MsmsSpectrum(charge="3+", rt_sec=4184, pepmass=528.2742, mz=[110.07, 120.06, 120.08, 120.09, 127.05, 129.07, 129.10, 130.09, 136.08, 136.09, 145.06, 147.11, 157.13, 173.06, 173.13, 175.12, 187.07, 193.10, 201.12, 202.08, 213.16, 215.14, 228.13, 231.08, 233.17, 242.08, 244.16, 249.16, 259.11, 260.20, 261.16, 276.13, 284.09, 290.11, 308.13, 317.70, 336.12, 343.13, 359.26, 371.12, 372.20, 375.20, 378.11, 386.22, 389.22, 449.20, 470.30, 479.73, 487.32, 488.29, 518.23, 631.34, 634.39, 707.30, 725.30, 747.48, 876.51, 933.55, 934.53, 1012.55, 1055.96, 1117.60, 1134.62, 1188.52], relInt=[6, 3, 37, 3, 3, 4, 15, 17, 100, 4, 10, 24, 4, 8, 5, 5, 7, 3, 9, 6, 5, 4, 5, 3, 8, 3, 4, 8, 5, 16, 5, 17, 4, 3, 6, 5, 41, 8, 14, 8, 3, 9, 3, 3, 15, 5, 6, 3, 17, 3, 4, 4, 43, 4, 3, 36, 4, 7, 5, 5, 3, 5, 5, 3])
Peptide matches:
1) DGYISNGELFQVLK: 0.99
Calculated monoisotopic mass: 1581.8039 Da; Precursor mass error: -2.0 ppm; Matched intensity: 82%; Bond coverage: 11 of 13; Measured neutral mass: 1581.801 Da; Order taken from the database: D1-G2, S5-N6
Peaks accounted for: 136.08 (immonium Y), 634.39 (y5+), 336.12 (b3+), 120.08 (immonium F), 747.48 (y6+), 147.11 (y1+), 130.09 (y1-NH3+), 276.13 (internal FQ), 487.32 (y4+), 260.20 (y2+), 129.10 (y1-H2O+), 389.22 (internal LFQ), 359.26 (y3+), 145.06 (a2+), 375.20 (internal FQV), 201.12 (internal IS), 173.06 (b2+), 233.17 (internal LF-CO), 187.07 (internal GE), 933.55 (y8+), 308.13 (a3+), 470.30 (y4-NH3+), 202.08 (internal SN), 173.13 (internal IS-CO), 1134.62 (y10+), 449.20 (b4+), 259.11 (internal SNG), 261.16 (internal LF), 1117.60 (y10-NH3+), 213.16 (internal VL), 228.13 (internal QV), 317.70 (y5++), 707.30 (b7+), 244.16 (y4++), 488.29 (internal LFQV)

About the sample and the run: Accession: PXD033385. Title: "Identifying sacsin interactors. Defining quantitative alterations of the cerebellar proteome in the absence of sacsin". Organisms in this study: Homo sapiens and Mus musculus. Conditions of this sample: strain: C57BL/6; material: cerebellum; genotype: wild type; extract: whole tissue lysate (8 M urea); method: Orbitrap Exploris 480. The proteins had been digested by trypsin. Peptides were fragmented with HCD.